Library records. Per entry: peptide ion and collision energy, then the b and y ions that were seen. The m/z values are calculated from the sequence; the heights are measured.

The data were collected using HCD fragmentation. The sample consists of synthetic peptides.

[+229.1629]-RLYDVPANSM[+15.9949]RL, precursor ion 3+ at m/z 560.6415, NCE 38
193.639 2 b1++
331.713 2 b3++
389.226 100 b4++
402.705 3 y7++
438.761 10 b5++
487.287 4 b6++
522.806 6 b7++
579.827 5 b8++
623.343 3 b9++
636.313 2 y5
707.350 2 y6
777.446 7 b4
804.403 3 y7
876.514 2 b5
903.472 1 y8

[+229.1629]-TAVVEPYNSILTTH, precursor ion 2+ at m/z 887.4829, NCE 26
156.077 100 y1
257.124 66 y2
331.218 11 b1
358.172 62 y3
402.255 12 b2
471.256 40 y4
501.323 25 b3
584.340 5 y5
600.392 26 b4
671.372 5 y6
729.434 62 b5
785.415 3 y7
826.487 1 b6
989.551 7 b7
1045.531 9 y9
1103.593 5 b8
1174.574 3 y10
1190.625 9 b9
1273.642 4 y11
1303.710 11 b10
1372.711 1 y12
1416.794 11 b11
1443.748 1 y13
1517.841 5 b12
1618.889 2 b13

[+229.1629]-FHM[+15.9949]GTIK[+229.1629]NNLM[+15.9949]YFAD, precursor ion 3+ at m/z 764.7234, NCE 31
134.045 5 y1
205.082 20 y2
331.170 10 b3++
352.150 12 y3
359.681 5 b4++
377.239 8 b1
410.205 15 b5++
466.747 5 b6++
514.298 20 b2
515.214 5 y4
645.376 40 b7++
661.333 5 b3
662.249 5 y5
702.397 25 b8++
737.384 10 y10++
759.419 53 b9++
815.961 63 b10++
819.402 3 b5
889.478 100 b11++
971.010 45 b12++
1044.544 8 b13++
1360.677 3 y9